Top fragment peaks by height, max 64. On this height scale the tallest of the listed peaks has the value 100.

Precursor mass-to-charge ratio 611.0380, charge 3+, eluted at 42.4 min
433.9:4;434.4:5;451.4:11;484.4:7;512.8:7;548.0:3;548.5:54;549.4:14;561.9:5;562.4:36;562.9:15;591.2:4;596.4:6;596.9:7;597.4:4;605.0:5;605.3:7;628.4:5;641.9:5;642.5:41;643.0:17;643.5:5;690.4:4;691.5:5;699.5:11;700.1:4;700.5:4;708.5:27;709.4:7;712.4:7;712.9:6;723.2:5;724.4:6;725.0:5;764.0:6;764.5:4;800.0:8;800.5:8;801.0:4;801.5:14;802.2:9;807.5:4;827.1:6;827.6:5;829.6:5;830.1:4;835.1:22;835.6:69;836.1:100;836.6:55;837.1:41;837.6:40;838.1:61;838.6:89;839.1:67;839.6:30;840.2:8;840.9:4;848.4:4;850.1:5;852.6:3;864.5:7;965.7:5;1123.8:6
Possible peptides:
#1 [+304.2071]-EK[+304.2071]TGVC[+57.0215]PK[+304.2071], very high
Modified residues: a TMTpro tag on the N-terminus, a TMTpro tag on K2, carbamidomethylation on C6 and a TMTpro tag on K8
Calculated monoisotopic mass: 1830.0855 Da
Share of listed intensity explained: 30%
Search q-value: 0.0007
Organism: Macaca mulatta
Order not shown by the fragments: none
Identified fragments: 451.4 -> y1; 512.8 -> b4++; 548.5 -> y2; 549.4 -> y2 isotope; 562.4 -> b5++; 642.5 -> b6++; 699.5 -> y7++; 708.5 -> y3; 709.4 -> y3 isotope; 807.5 -> y4; 838.6 -> a2; 864.5 -> y5; 965.7 -> y6; 1123.8 -> b5

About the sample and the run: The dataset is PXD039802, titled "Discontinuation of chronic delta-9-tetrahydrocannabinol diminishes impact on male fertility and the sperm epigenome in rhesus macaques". Sampled organism(s): Macaca mulatta. Recorded for this sample: run type: fraction series; material: seminal fluid; mixed conditions: pre-THC, moderate THC, heavy THC and post-discontinuation samples plus pooled reference. Proteolysis was carried out with trypsin. Spectra from Orbitrap Fusion. Fragment m/z values are accurate only to about 0.5.